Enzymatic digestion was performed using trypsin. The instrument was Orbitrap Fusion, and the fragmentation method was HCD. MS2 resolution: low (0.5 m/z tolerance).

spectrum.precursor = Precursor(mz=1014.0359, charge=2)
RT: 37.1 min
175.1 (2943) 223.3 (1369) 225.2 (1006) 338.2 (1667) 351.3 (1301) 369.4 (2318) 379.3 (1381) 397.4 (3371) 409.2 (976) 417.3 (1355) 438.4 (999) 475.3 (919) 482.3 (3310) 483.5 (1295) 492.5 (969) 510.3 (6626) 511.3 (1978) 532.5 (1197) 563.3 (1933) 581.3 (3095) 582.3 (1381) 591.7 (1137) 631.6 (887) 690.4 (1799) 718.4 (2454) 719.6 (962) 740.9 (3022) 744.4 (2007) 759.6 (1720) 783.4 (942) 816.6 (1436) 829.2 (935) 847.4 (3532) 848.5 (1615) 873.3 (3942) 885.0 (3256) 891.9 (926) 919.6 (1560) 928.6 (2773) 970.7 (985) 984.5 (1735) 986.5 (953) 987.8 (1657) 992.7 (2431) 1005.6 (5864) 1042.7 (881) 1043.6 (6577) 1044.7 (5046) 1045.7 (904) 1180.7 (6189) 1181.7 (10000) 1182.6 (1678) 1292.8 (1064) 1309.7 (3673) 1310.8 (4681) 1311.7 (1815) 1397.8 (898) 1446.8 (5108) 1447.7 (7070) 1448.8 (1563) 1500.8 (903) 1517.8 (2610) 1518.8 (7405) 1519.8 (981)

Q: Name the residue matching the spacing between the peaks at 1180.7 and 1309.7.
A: Measured gap 129.0 versus residue mass 129.0: a match to glutamate (E).

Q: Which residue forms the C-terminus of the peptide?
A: Arginine, written R.

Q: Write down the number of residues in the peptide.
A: Length: 18 residues.

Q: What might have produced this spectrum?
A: TASHLAHEHGLELTILER
Confidence: 99%

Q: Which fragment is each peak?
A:
y1: 175.1
b4-H2O: 379.3
b4: 397.4
y3: 417.3
b5: 510.3
b5 iso1: 511.3
b6-H2O: 563.3
b6: 581.3
b6 iso1: 582.3
a7: 690.4
b7: 718.4
b7 iso1: 719.6
y6: 744.4
y13++: 759.6
b8: 847.4
b8 iso1: 848.5
y7: 873.3
b9: 984.5
y8: 986.5
y9: 1043.6
y9 iso1: 1044.7
y10: 1180.7
y11-NH3: 1292.8
y11: 1309.7
y12: 1446.8
y13-NH3: 1500.8
y13: 1517.8